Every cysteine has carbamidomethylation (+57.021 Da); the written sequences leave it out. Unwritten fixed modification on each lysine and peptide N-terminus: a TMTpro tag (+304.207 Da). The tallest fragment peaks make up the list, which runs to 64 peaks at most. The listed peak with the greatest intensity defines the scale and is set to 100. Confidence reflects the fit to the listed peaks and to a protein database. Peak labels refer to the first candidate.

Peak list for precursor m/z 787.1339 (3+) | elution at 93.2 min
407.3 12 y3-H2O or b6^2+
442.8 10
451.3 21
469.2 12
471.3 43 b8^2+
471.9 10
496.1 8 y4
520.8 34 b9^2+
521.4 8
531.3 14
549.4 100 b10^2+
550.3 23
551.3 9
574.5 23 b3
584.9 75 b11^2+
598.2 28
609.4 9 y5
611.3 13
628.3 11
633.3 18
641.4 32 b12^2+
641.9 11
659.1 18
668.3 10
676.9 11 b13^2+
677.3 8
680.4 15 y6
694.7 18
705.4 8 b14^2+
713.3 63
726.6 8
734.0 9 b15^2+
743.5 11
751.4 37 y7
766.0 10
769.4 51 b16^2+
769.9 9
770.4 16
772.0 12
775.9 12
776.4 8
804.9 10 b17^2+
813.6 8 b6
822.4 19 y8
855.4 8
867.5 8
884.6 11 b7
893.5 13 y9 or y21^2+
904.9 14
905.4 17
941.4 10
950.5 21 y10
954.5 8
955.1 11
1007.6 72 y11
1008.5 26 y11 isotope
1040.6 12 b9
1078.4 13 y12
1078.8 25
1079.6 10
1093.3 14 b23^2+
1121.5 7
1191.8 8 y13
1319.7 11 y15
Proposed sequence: VGIPAAAGVGALAGGAAAAIALHR (prob. 0.99)
Theoretical neutral mass: 2358.3820 Da; Error: -0.9 ppm; Explained intensity: 58%; Cleavages seen: 17 of 23; From protein: Phosphoserine phosphatase (KY5_4537c, A0A291QDM8); Position in protein: 293-316; Taxon: Streptomyces formicae

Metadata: The sample was taken from Streptomyces formicae. Experimental condition: material: whole-cell biomass; medium: SFM agar; time: 5 days growth. The protein sample was treated with trypsin for digestion. Mass spectrometer: Orbitrap Eclipse. Fragmentation method: CID. Fragment m/z values are accurate only to about 0.5.